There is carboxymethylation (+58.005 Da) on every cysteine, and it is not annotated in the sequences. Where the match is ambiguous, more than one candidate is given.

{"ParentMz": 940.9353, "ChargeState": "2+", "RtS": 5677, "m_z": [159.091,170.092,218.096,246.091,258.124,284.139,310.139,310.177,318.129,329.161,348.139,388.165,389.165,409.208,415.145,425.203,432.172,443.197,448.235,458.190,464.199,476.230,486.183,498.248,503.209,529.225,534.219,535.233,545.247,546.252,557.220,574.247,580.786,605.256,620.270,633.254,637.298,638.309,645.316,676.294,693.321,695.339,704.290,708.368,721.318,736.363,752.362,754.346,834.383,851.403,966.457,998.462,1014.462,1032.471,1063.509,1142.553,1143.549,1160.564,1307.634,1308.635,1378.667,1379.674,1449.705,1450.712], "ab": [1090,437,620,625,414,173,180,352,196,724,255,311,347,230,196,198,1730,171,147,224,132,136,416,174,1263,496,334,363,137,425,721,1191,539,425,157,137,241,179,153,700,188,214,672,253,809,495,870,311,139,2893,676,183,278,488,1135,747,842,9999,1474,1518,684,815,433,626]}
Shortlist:
* NMWAAFPPDVGGNVDYK (0.99)
Chemical formula: C86H121N21O25S
Theoretical neutral mass: 1879.8563 Da
Share of listed intensity explained: 77%
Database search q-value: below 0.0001
Measured neutral mass: 1879.856 Da
Residues the ladder does not order: N1-M2, D9-V10, G12-V14, Y16-K17
Fragment annotation: {"310.18": "y2+", "425.20": "y3+", "695.34": "y6+", "752.36": "y7+", "966.46": "y9+", "1063.51": "y10+", "1160.56": "y11+", "580.79": "y11++", "1307.63": "y12+", "1378.67": "y13+", "1449.71": "y14+", "246.09": "b2+", "432.17": "b3+", "503.21": "b4+", "574.25": "b5+", "721.32": "b6+", "1142.55": "y11-H2O+", "645.32": "y12-H2O++", "415.15": "b3-NH3+", "486.18": "b4-NH3+", "557.22": "b5-NH3+", "704.29": "b6-NH3+", "218.10": "a2+", "546.25": "a5+", "693.32": "a6+", "258.12": "int WA", "310.14": "int PPD", "318.13": "int MW", "329.16": "int WAA", "389.17": "int MWA", "409.21": "int PPDV", "476.23": "int WAAF", "159.09": "immonium W", "1143.55": "y11-H2O+ 13C", "1308.64": "y12+ 13C", "1379.67": "y13+ 13C", "1450.71": "y14+ 13C"}

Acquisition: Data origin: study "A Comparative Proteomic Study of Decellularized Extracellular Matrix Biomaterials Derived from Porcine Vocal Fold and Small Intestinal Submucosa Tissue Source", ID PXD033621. Species sampled: Sus scrofa. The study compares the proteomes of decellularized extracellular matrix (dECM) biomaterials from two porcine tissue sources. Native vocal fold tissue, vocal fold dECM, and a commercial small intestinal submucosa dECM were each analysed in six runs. Recorded for this sample: material: vocal fold; treatment: decellularized. Proteins were digested with trypsin. The mass spectrometer was Orbitrap Fusion.